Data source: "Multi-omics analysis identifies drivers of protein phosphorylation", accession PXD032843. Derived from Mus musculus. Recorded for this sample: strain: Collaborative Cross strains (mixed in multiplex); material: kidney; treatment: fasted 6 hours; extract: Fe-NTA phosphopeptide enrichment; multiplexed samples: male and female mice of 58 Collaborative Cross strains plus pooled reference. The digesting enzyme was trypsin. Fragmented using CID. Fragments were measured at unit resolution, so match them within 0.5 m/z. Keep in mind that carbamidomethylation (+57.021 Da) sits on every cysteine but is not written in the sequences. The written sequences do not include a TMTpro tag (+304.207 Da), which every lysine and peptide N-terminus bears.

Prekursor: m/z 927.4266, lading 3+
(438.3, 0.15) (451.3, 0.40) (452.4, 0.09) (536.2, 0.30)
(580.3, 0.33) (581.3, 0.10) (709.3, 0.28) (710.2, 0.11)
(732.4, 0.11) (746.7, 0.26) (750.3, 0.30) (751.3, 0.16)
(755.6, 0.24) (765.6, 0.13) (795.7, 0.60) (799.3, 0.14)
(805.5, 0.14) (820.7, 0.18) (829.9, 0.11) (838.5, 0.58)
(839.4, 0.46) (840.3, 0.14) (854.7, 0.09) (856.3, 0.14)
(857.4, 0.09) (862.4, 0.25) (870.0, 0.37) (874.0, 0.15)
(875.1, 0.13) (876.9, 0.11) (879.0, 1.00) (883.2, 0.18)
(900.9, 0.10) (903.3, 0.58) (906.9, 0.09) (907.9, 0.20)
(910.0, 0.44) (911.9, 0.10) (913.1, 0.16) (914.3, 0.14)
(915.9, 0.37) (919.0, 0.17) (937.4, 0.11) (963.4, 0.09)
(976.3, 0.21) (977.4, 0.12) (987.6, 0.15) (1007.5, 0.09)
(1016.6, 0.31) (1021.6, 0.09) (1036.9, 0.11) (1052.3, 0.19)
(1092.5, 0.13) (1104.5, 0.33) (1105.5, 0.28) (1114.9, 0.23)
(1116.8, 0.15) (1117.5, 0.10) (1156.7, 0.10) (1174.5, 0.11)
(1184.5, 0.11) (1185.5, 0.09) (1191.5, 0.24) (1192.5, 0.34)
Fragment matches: 451.3 [y1], 580.3 [y2], 709.3 [y3], 838.5 [y4], 937.4 [y5], 746.7 [y10(2+)], 795.7 [y11(2+)], 903.3 [y14(2+)], 750.3 [b5], 976.3 [b7], 1104.5 [b9], 1191.5 [b10], 1036.9 [b18(2+)], 987.6 [b18-H3PO4(2+)], 1116.8 [y19(2+) or b20-H3PO4(2+)], 452.4 [y1+i], 581.3 [y2+i], 710.2 [y3+i], 751.3 [b5+i], 977.4 [b7+i], 1105.5 [b9+i]
Sequence: DEGGSPEGASPSTAS[Phospho]EVEEEK
Probability: 0.45
Competing matches: DEGGSPEGASPST[Phospho]ASEVEEEK (prob. 0.30); DEGGSPEGASPS[Phospho]TASEVEEEK (prob. 0.20); DEGGSPEGAS[Phospho]PSTASEVEEEK (prob. 0.05)
The peaks do not settle the modification site.
Protein match: Patatin-like phospholipase domain-containing protein 6 (Pnpla6, Q3TRM4)